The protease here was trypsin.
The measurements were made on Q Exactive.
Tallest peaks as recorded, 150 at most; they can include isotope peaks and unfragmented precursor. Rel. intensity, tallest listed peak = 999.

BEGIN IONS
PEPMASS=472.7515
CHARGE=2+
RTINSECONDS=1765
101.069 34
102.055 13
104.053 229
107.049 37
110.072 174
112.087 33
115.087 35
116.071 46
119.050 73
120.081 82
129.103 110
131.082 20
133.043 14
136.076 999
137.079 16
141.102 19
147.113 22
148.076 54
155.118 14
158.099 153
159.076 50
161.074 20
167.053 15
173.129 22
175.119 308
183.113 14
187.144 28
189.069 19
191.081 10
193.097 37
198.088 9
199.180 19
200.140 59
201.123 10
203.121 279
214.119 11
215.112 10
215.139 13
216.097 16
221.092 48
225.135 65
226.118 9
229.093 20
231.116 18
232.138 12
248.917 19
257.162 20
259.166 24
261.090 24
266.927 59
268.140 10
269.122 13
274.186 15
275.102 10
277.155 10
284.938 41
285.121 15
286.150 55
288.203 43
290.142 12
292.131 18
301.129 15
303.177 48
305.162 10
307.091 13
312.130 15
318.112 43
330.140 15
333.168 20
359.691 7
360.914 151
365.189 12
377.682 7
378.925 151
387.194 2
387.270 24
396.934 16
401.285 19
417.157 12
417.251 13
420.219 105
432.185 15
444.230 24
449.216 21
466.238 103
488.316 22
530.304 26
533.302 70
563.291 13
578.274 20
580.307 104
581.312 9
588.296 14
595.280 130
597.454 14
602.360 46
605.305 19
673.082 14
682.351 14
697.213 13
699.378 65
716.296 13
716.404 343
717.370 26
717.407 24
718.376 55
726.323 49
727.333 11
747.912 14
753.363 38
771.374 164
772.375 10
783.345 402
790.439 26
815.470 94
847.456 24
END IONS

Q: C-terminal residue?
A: That is arginine (R).

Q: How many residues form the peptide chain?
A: Number of residues: 7.

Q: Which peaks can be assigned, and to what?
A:
imm(E) 102.06
imm(H) 110.07
imm(R-17) 112.09
imm(Y) 136.08
imm(Y) isotope 137.08
y1 175.12
a2 200.14
y2 288.20
b3 365.19
y3 417.25
y4-17 563.29
y4 580.31
y4 isotope 581.31
y5 717.37
b6-17 753.36

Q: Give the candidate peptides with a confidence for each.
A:
#1 NLHYELR 0.98
Looks chimeric with: YGMEYQR (2+, m/z 473.71): b2 221.09, y2 303.18, y3 466.24, y4 595.28, y5 726.32, y6 783.35